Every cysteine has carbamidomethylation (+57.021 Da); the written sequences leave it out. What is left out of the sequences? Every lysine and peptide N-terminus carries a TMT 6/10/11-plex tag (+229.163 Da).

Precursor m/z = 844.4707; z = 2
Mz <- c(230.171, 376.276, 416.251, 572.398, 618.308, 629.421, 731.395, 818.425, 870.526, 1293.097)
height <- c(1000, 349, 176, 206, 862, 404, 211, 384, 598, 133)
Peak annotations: 230.171: whole tag | 376.276: y1+ | 416.251: b1+ | 572.398: y3+ | 618.308: b3+ | 629.421: y4+ | 731.395: b4+ | 818.425: b5+ | 870.526: y7+
Best match: WSDLSPGSGPVK
Certainty: very high, 99%
Other possibilities: nothing close
Mods: only the fixed ones
Formula: C71[13C]8H124N16[15N]2O22
Monoisotopic mass: 1686.9347 Da
Precursor mass error: -4.6 ppm
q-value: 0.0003
Neutral mass: 1686.927 Da
Cleavage: one end was not made by the enzyme
Stretches of unproven order: S2-D3, P6-S8, P10-V11

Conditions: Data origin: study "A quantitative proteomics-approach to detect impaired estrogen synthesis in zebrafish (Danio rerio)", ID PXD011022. Derived from Danio rerio. The sample: material: liver; time: 21 days exposure. Protease for the digest: trypsin. Acquisition instrument: Q Exactive.